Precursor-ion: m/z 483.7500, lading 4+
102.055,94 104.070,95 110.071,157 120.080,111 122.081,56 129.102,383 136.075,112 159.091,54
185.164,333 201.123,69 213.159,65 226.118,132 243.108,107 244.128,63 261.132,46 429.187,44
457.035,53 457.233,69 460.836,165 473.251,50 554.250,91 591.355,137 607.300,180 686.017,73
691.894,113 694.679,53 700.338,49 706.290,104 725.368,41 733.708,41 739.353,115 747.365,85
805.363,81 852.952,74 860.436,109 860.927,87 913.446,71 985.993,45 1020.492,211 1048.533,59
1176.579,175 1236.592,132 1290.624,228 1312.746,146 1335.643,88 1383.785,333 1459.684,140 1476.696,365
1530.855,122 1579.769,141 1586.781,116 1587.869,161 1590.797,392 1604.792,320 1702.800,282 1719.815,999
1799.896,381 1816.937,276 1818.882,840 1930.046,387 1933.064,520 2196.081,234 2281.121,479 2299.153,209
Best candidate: LVDKWNGVSKVNYWHS, 99%
Calculated mass: 1930.9690 Da
Precursor error: +1.0 ppm
From protein: Scavenger receptor class B member 1 (SCARB1, O18824)
Position in protein: 233-248
Species: Bos taurus
Stretches of unproven order: G7-V8, S9-K10, N12-Y13, H15-S16
Annotation:
y(2)+ 243.108
y(3)+ 429.187
y(5)+ 706.290
y(6)+ 805.363
y(8)+ 1020.492
y(10)+ 1176.579
y(11)+ 1290.624
y(12)+ 1476.696
y(13)+ 1604.792
y(14)+ 1719.815
y(15)+ 1818.882
b(2)+ 213.159
y(12)-NH3+ 1459.684
y(13)-H2O+ 1586.781
y(14)-NH3+ 1702.800
a(2)+ 185.164
int. DK 244.128
imm. H 110.071
imm. Y 136.075
imm. W 159.091

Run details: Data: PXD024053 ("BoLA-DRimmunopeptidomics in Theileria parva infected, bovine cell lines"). Sample origin: Bos taurus. A protease was not used on the sample before the peptides were measured.